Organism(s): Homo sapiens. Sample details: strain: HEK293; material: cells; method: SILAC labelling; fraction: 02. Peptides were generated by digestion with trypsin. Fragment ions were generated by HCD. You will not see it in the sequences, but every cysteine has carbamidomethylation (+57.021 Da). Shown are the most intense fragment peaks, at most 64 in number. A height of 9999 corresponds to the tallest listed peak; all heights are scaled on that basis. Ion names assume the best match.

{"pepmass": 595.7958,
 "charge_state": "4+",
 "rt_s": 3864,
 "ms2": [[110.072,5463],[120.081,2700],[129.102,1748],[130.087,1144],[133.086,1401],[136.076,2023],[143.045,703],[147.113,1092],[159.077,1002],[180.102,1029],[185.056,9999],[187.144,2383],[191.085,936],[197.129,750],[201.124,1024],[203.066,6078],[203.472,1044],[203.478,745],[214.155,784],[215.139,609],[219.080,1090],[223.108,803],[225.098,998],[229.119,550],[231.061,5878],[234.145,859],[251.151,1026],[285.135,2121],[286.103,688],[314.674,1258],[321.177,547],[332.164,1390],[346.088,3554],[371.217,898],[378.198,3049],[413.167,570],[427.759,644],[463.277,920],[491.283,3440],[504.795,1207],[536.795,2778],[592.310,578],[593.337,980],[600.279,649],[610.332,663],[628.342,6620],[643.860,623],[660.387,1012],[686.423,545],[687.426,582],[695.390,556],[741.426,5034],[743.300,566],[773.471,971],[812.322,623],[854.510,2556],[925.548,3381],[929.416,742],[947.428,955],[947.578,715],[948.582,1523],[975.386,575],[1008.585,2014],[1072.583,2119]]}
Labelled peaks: y1 = 147.113; y2 = 234.145; y3 = 321.177; y4 = 378.198; y5 = 491.283; y6 = 628.342; y6²⁺ = 314.674; y7 = 741.426; y7²⁺ = 371.217; y8 = 854.510; y8²⁺ = 427.759; y9 = 925.548; y9²⁺ = 463.277; y10 = 1072.583; y10²⁺ = 536.795; y11²⁺ = 593.337; y12²⁺ = 643.860; y16³⁺ = 592.310; b2 = 231.061; b3 = 346.088; b6 = 743.300; y1-H2O = 129.102; y1-NH3 = 130.087; y6-H2O = 610.332; y10-CH4SO = 1008.585; y10-CH4SO²⁺ = 504.795; b7-H2O = 812.322; b8-H2O = 975.386; a2 = 203.066; internal TI-CO = 187.144; internal M(ox)A-CO = 191.085; internal TI-H2O = 197.129; internal DL-CO = 201.124; internal TI = 215.139; internal M(ox)A = 219.080; internal HS = 225.098; internal DL = 229.119; internal IH = 251.151; internal FH = 285.135; internal IM(ox)A = 332.164; imm H = 110.072; imm F = 120.081; imm Y = 136.076
Match: DDDLFHSYTTIM(ox)ALIHLGSSK (0.99)
PTMs: oxidation on M12 | Calculated mass: 2379.1417 Da | Bonds covered: 16 of 20 | Protein's organism: Homo sapiens | Observed mass: 2379.154 Da | Order not fixed by the main ion series: L4-F5, S7-T9